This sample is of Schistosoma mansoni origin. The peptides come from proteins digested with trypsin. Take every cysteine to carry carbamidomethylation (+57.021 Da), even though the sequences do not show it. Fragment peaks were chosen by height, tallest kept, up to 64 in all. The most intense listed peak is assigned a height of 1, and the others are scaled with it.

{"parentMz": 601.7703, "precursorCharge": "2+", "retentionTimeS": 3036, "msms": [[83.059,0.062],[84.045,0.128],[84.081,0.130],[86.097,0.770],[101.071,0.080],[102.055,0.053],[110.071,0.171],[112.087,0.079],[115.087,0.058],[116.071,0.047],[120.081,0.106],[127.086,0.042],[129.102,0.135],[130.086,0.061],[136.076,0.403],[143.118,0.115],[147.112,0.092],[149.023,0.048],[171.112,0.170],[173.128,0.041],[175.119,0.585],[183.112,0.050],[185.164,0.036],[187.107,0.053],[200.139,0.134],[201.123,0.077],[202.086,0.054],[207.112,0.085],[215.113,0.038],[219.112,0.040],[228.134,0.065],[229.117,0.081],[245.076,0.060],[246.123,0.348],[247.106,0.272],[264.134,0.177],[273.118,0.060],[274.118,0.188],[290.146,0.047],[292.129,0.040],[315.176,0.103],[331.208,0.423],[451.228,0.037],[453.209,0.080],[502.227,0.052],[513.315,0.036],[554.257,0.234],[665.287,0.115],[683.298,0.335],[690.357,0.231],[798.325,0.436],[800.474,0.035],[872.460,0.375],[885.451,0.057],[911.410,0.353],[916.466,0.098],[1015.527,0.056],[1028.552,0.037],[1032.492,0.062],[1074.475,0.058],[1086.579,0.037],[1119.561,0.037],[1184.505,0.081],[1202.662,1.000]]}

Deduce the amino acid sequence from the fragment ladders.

The 2+ precursor at m/z 601.7703 corresponds to a neutral mass of 1201.526 Da.

y ladder as read from the C-terminus, with water plus a proton (19.018) as the base:
y1 175.119: +156.101 = R
y2 290.146: +115.027 = D
y3 453.209: +163.063 = Y
y4 554.257: +101.048 = T
y5 683.298: +129.041 = E
y6 798.325: +115.027 = D
y7 911.410: +113.085 = L/I
y8 1074.475: +163.065 = Y
How far from the last y ion to MH+? 128.06 = Q

The matched peptide reads QYLDETYDR and has a calculated mass of 1201.525 Da. The masses do not tell L from I, so that choice is not read from the ladders.

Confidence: very high, 99%
Interpreted peaks: 175.119 = y1 | 290.146 = y2 | 453.209 = y3 | 554.257 = y4 | 683.298 = y5 | 798.325 = y6 | 911.410 = y7 | 1074.475 = y8 | 292.129 = b2 | 273.118 = y2-NH3 | 665.287 = y5-H2O | 274.118 = b2-H2O | 502.227 = b4-H2O | 101.071 = a1 | 264.134 = a2 | 201.123 = int LD-CO | 229.117 = int LD | 245.076 = int DE | 84.045 = imm(E-H2O) | 86.097 = imm(L/I) | 102.055 = imm(E) | 112.087 = imm(R-NH3) | 136.076 = imm(Y)
Likely interfering peptide: VAVSRPFDVGR (2+), giving 171.112 = b2 | 331.208 = y3 | 513.315 = b5 | 690.357 = y6 | 872.460 = b8 | 1028.552 = b10